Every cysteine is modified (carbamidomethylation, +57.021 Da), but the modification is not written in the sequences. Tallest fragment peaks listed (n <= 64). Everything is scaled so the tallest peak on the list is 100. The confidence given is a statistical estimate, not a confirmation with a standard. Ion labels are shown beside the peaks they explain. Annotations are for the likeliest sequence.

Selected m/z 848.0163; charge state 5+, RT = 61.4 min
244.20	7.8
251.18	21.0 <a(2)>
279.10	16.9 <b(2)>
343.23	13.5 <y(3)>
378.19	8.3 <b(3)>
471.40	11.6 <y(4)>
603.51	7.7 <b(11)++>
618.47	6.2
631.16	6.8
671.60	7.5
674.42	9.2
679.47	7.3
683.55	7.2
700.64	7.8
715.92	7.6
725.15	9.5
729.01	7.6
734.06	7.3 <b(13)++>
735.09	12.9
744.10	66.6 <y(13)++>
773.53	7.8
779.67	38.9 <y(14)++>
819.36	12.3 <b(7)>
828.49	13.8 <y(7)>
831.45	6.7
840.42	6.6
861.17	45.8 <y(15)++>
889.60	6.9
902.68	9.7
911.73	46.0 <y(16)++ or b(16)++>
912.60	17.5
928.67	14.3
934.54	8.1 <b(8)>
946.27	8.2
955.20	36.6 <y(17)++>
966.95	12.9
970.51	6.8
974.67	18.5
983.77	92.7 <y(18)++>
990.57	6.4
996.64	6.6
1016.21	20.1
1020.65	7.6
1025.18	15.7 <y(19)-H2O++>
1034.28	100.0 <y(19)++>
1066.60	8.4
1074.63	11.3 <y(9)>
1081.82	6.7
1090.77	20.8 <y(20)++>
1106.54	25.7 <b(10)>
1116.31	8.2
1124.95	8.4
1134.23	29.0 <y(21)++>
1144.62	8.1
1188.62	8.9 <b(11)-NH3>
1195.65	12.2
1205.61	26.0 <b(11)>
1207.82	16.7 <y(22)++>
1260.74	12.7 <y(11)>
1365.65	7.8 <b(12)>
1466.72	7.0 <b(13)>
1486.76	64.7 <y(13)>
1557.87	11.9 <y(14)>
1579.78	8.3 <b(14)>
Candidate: MFVVDKVDGDVCTLNEFSITGSTYAPEGEVFKNDKPVK, 99%
Calculated mass: 4235.0443 Da
Precursor mass error: +0.2 ppm
Matched intensity: 73%
Protein: Calcium-transporting ATPase (ATP2A1, A0ABM5GSL3)
Position in protein: 366-403
Taxon: Pogona vitticeps
Measured neutral mass: 4235.045 Da

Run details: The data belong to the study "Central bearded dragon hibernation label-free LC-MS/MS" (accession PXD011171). Species sampled: Pogona vitticeps. Protein cleavage by trypsin. Analysis was carried out on Orbitrap Fusion Lumos. Expect fragment mass errors of up to 0.5 m/z.